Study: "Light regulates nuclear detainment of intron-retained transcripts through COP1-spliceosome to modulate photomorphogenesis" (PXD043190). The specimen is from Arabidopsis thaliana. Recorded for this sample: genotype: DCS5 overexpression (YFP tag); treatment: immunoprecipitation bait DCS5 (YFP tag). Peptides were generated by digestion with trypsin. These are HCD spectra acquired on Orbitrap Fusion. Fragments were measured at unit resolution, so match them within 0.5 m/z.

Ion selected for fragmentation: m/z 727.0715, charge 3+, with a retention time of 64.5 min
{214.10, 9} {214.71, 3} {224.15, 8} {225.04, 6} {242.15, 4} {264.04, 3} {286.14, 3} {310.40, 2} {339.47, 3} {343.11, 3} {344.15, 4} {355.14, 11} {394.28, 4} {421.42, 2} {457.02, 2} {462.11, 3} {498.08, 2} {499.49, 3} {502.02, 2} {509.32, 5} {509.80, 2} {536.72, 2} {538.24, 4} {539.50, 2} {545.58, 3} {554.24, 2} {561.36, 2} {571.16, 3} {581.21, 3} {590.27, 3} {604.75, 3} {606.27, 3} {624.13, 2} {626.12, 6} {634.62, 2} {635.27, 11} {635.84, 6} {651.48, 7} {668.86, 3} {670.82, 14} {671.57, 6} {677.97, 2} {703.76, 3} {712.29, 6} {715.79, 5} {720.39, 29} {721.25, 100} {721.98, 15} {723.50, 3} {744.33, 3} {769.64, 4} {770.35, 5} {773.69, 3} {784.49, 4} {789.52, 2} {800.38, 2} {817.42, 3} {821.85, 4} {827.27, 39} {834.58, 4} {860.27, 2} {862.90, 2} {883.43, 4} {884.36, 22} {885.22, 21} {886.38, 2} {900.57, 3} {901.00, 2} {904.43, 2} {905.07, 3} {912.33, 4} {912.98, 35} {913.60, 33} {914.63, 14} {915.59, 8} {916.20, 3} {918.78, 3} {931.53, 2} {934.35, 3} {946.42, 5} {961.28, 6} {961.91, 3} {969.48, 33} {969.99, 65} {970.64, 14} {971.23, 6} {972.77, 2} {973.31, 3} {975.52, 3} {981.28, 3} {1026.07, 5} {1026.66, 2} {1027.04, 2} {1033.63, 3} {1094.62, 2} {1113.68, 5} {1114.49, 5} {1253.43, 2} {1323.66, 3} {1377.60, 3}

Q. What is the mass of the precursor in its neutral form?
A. 2178.193 Da, the result of (m/z minus 1.00728) times 3.

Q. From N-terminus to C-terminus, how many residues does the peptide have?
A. A total of 20 residues.

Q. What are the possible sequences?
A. QLIGDNVVARPQVVEVVMGR
ID confidence: 0.99

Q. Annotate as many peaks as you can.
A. [(214.10, "a2 or y2-H2O"), (224.15, "b2-H2O"), (242.15, "b2"), (355.14, "b3"), (394.28, "b4-H2O"), (462.11, "y4"), (561.36, "y5"), (635.27, "y11(2+)"), (670.82, "y12(2+)"), (720.39, "y13(2+)"), (721.25, "p-H2O(3+)"), (789.52, "y7"), (827.27, "y15(2+)"), (884.36, "y16(2+)"), (912.98, "y17(2+)"), (969.99, "y18(2+)"), (1113.68, "y10")]

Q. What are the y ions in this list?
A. y4, y5, y7, y10, y11, y12, y13, y15, y16, y17 and y18.